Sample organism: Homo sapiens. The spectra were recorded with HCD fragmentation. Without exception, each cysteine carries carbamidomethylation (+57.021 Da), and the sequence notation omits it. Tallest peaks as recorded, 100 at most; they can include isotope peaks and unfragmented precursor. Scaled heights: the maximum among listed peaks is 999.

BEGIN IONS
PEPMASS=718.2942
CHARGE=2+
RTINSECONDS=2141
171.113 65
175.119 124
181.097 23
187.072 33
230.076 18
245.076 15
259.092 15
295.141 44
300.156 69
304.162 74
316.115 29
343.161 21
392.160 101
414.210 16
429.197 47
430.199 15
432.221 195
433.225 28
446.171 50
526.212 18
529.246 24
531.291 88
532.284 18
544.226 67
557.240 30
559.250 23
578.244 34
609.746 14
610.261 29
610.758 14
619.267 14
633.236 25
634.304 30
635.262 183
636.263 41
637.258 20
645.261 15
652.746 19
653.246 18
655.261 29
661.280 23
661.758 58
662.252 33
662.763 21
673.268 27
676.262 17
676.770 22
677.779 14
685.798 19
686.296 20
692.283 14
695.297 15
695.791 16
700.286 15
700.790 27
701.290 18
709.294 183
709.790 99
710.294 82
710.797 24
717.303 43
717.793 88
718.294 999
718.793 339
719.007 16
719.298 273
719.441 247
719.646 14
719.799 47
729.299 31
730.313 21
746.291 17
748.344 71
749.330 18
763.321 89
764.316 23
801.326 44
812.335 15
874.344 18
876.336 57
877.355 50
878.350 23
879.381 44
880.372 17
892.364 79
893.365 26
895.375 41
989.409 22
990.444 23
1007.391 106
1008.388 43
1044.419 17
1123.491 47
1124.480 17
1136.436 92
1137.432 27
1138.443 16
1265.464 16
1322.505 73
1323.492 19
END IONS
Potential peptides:
- LGEEDEQGWCRG (90%)
PTMs: only the fixed ones
Calculated mass: 1434.5834 Da
Matched intensity: 62%
From protein: Protein kinase C and casein kinase substrate in neurons protein 1 (PACSIN1, Q9BY11)
Protein positions: 415-426
Taxon: Homo sapiens
Precursor neutral mass: 1434.574 Da
Residues whose order the peaks leave open: C10-G12
Fragment ions: 171.113 b(2), 187.072 int(GE), 245.076 int(ED), 259.092 int(EE), 300.156 b(3), 392.160 y(3), 429.197 b(4), 430.199 b(4) iso1, 526.212 b(5)-H2O, 544.226 b(5), 578.244 y(4), 633.236 y(10)^2+, 635.262 y(5), 636.263 y(5) iso1, 652.746 y(11)-H2O^2+, 653.246 y(11)-H2O^2+ iso1, 655.261 b(6)-H2O, 661.758 y(11)^2+, 673.268 b(6), 709.294 precursor-H2O^2+, 709.790 precursor-H2O^2+ iso1, 710.294 precursor-H2O^2+ iso2, 710.797 precursor-H2O^2+ iso3, 718.294 precursor^2+, 718.793 precursor^2+ iso1, 719.298 precursor^2+ iso2, 719.799 precursor^2+ iso3, 746.291 y(6)-NH3, 763.321 y(6), 801.326 b(7), 874.344 y(7)-H2O, 892.364 y(7), 893.365 y(7) iso1, 1007.391 y(8), 1008.388 y(8) iso1, 1044.419 b(9), 1136.436 y(9), 1137.432 y(9) iso1, 1138.443 y(9) iso2, 1265.464 y(10), 1322.505 y(11)